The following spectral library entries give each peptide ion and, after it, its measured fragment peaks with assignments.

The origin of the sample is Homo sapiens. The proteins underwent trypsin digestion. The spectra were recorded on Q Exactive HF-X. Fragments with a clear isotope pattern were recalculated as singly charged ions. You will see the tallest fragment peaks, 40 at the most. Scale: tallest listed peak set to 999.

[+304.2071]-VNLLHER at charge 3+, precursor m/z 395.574
110.072	585	imm H
112.087	34	imm R-17
116.071	45	?
158.093	60	y1-17
166.061	40	?
175.119	568	y1
188.647	174	?
200.140	32	?
221.114	242	y3^2
223.156	36	LH-28 internal
230.171	28	?
234.124	39	?
239.114	52	HE-28 internal
249.098	42	HE-18 internal
251.150	114	LH internal
267.109	149	HE internal
269.125	34	?
285.119	28	?
287.135	36	y2-17
304.162	227	y2
305.214	226	tag ion
323.224	29	?
376.288	163	a1
380.189	53	?
389.157	35	?
404.283	504	b1
406.183	68	?
424.194	130	y3-17
441.221	693	y3
490.331	105	a2
518.327	999	b2
537.277	50	y4-17
554.305	365	y4
564.289	43	?
603.416	154	a3
631.411	224	b3
667.389	72	y5
677.374	39	?
764.405	36	y6-17
781.432	106	y6
Estimated probability: 0.99

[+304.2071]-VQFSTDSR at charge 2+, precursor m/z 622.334
112.087	39	imm R-17
115.087	20	?
116.071	24	?
120.081	47	imm F
158.093	79	y1-17
175.119	142	y1
230.170	70	?
233.180	33	?
244.141	27	y2-18
245.125	80	y2-17
262.151	999	y2
276.134	18	QF internal
305.214	95	tag ion
360.152	30	y3-17
376.288	64	a1
404.283	135	b1
418.299	25	?
451.320	27	?
508.342	29	?
521.290	34	?
532.342	113	b2
609.389	23	?
679.410	41	b3
712.327	24	y6
766.443	21	b4
823.360	19	y7-17
840.385	38	y7
939.454	21	?
982.518	64	b6
1014.495	20	?
1039.501	39	?
1065.502	58	?
1070.519	120	?
1081.533	28	?
1082.521	334	?
1082.627	78	?
1087.633	111	?
1088.542	518	?
1243.660	134	precursor
1243.755	41	?
Estimated probability: 0.99